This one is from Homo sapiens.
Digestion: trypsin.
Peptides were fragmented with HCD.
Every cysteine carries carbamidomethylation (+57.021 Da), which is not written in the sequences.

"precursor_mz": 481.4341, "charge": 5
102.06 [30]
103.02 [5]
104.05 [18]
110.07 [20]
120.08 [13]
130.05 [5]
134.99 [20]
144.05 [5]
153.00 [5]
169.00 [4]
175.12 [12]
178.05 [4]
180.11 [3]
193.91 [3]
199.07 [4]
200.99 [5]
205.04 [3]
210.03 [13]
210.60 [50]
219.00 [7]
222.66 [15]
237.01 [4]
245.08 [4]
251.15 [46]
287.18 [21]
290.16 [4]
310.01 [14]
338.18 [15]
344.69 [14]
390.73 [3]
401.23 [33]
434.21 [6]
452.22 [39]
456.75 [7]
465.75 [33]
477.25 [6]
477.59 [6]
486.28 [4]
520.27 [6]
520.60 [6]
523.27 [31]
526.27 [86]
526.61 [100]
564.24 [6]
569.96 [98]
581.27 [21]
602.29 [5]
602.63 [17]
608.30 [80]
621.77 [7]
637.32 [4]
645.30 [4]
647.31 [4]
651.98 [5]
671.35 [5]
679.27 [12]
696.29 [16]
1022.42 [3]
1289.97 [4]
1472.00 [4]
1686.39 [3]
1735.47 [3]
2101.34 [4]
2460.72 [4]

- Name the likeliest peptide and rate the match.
  HLSNEDMFREVDEIDEIRR, 99%

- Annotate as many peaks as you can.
  102.06 [immonium E], 104.05 [immonium M], 110.07 [immonium H], 120.08 [immonium F], 175.12 [y1], 222.66 [y3²⁺], 245.08 [internal ED], 251.15 [b2], 287.18 [y4²⁺], 338.18 [b3], 344.69 [y5²⁺], 401.23 [y6²⁺], 434.21 [b4-H2O], 452.22 [b4], 456.75 [y7-H2O²⁺], 465.75 [y7²⁺], 477.25 [y11³⁺], 477.59 [y11³⁺+i], 523.27 [y8²⁺], 526.27 [y12³⁺], 526.61 [y12³⁺+i], 564.24 [b5-NH3], 569.96 [y13³⁺], 581.27 [b5], 608.30 [y14³⁺], 621.77 [b10-NH3²⁺], 637.32 [y10²⁺], 671.35 [y5-NH3], 679.27 [b6-NH3], 696.29 [b6]

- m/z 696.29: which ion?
  Identity of m/z 696.29: b6 - the first 6 residues (HLSNED), charge 1+.